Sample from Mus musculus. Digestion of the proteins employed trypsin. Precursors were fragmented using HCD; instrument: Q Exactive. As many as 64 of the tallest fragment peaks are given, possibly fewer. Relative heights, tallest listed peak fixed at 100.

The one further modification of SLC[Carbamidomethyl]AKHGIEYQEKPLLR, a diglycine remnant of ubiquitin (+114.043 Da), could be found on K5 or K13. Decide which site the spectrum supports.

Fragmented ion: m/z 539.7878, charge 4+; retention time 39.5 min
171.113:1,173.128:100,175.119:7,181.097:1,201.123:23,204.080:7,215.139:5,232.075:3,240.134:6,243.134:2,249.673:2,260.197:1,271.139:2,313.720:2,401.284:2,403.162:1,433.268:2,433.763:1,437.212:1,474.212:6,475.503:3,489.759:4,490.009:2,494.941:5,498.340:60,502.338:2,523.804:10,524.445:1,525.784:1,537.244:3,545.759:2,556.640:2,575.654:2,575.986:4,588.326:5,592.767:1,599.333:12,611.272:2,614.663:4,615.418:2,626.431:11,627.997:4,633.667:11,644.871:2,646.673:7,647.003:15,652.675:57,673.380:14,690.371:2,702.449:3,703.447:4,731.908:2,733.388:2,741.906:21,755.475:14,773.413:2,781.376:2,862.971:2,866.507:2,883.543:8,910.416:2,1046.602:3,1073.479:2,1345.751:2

Supporting ion data: y11++ at 673.380, y12++ at 741.906 and y6 at 755.475. Fit: K5, not K13. The answer is K5, corresponding to SLC[Carbamidomethyl]AK[GG]HGIEYQEKPLLR.

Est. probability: 99%
Fragment assignments: a2 = 173.128, y4 = 498.340, y15+++ = 652.675, b2 = 201.123, y12++ = 741.906, y11++ = 673.380, y6 = 755.475, y14+++ = 599.333, y5 = 626.431, y8++ = 523.804, y7 = 883.543, y1 = 175.119, int. C[Carbamidomethyl]A-CO = 204.080, int. C[Carbamidomethyl]AK[GG] = 474.212, int. IE-CO = 215.139, y12+++ = 494.941, y9++ = 588.326, y15++++ = 489.759, y13+++ iso1 = 575.986, int. C[Carbamidomethyl]A = 232.075, y8 = 1046.602, int. C[Carbamidomethyl]AK[GG]H = 611.272, int. IE = 243.134, y13+++ = 575.654, y4++ = 249.673, y11 = 1345.751, y7-NH3 = 866.507, y13++ = 862.971, y3 = 401.284, y15++++ iso1 = 490.009, y12-NH3++ = 733.388, y5++ = 313.720, y7-H2O++ = 433.268, y16+++ = 690.371, y10++ = 644.871, int. HGIE = 437.212, int. GI = 171.113, y7-NH3++ = 433.763